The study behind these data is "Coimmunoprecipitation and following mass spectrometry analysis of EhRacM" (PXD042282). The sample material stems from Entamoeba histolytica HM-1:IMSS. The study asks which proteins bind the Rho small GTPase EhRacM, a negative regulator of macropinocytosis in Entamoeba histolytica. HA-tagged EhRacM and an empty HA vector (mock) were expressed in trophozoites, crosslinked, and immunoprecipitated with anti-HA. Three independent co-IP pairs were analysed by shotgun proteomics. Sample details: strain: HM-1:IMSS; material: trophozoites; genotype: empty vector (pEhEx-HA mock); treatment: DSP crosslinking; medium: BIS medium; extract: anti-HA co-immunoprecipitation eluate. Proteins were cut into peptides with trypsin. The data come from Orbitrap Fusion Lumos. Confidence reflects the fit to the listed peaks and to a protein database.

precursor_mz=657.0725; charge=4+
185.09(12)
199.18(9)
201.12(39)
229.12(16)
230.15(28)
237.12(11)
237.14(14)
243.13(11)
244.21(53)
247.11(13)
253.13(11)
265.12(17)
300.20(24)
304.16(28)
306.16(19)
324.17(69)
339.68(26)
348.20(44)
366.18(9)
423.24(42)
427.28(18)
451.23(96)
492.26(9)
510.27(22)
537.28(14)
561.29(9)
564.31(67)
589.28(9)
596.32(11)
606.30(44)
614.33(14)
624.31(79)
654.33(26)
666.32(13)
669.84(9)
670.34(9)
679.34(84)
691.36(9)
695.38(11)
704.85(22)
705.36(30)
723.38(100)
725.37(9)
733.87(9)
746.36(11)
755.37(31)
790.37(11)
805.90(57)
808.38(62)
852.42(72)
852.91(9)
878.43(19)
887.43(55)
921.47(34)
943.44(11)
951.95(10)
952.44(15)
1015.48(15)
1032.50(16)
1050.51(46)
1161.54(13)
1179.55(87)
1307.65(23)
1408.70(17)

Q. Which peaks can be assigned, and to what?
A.
304.16	y2
451.23	y3
564.31	y4
679.34	y5
808.38	y6
921.47	y7
1050.51	y8
1179.55	y9
1307.65	y10
654.33	y10(2+)
1408.70	y11
704.85	y11(2+)
755.37	y12(2+)
805.90	y13(2+)
887.43	y14(2+)
951.95	y15(2+)
324.17	b3
423.24	b4
510.27	b5
624.31	b6
723.38	b7
852.42	b8
1015.48	b9
852.91	b15(2+)
790.37	y6-H2O
1032.50	y8-H2O
746.36	y12-H2O(2+)
878.43	y14-H2O(2+)
943.44	y15-NH3(2+)
306.16	b3-H2O
492.26	b5-H2O
606.30	b6-H2O
596.32	a6
695.38	a7
201.12	internal-VE-CO
229.12	internal-VE
230.15	internal-TK
237.12	internal-YT-CO
237.14	internal-VH
243.13	internal-EL
247.11	internal-YT-H2O
265.12	internal-YT
705.36	y11(2+) isotope
952.44	y15(2+) isotope

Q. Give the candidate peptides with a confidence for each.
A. SVHVSNVEYTTTKEELEDLFER (firm, 99%)

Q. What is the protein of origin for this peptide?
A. RNA recognition motif domain containing protein (EHI_092630, C4LV23), residues 40 to 61.

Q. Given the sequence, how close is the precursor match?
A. The expected m/z is 657.0724, making the error +0.1 ppm.

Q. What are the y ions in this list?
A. y2, y3, y4, y5, y6, y7, y8, y9, y10, y11, y12, y13, y14 and y15.